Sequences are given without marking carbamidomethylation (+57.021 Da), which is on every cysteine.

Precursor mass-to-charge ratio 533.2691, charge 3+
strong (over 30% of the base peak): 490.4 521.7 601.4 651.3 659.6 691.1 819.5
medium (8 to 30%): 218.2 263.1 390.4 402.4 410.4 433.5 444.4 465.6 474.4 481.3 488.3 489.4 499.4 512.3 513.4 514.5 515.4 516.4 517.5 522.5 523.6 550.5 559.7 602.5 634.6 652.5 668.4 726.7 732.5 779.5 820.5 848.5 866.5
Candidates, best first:
- FDFAGLQSMAQALAK: secure
Modifications: none
Formula: C72H112N18O21S
Bonds covered: 10 of 14
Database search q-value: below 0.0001
Precursor neutral mass: 1596.785 Da
Residues whose order the peaks leave open: F1-D2, F3-A4, G5-L6, A10-Q11
Assigned peaks: 218.2: y2, 263.1: b2, 390.4: b7²⁺, 402.4: y4, 410.4: y8²⁺ or b3, 474.4: y9²⁺, 481.3: b4, 490.4: b9-H2O²⁺, 499.4: b9²⁺, 513.4: y5-NH3, 559.7: y11²⁺, 601.4: y6, 602.5: y6 13C, 634.6: b12²⁺, 651.3: b6, 652.5: b6 13C, 659.6: y13-H2O²⁺, 668.4: y13²⁺, 691.1: b13²⁺, 726.7: b14²⁺, 732.5: y7, 779.5: b7, 819.5: y8, 820.5: y8 13C, 848.5: b8-H2O, 866.5: b8

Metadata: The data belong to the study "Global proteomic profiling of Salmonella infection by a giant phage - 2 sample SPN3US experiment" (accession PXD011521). Proteins were digested with trypsin. Acquisition instrument: LTQ Orbitrap Velos. Expect fragment mass errors of up to 0.5 m/z.